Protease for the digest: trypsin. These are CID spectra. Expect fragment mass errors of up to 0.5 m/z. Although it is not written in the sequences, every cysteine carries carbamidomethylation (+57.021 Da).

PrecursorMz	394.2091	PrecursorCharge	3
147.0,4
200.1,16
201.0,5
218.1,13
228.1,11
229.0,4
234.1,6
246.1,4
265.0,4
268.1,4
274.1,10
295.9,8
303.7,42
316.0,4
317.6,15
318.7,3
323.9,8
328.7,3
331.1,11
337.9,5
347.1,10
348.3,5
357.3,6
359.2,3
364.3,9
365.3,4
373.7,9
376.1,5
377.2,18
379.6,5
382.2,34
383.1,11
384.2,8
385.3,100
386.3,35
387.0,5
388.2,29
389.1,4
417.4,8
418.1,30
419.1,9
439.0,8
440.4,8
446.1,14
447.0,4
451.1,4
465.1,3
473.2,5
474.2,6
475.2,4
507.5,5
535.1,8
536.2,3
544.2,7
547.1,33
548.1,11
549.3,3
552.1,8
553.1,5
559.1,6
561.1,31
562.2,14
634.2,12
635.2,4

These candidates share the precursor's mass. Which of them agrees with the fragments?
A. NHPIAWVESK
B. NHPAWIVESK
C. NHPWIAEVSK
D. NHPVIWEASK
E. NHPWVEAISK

E
Matching the b and y ions to the spectrum gives 4 for A, 5 for B, 7 for C, 8 for D and 15 for E.

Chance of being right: 0.99
Matched peaks:
* 147.0 = y1
* 274.1 = y5²⁺
* 317.6 = b5²⁺
* 323.9 = y6²⁺
* 347.1 = y3
* 382.2 = b6²⁺
* 388.2 = precursor-H2O³⁺
* 417.4 = b7²⁺
* 418.1 = y4
* 419.1 = y4 M+1
* 535.1 = b4
* 536.2 = b4 M+1
* 547.1 = y5
* 548.1 = y5 M+1
* 634.2 = b5
* 635.2 = b5 M+1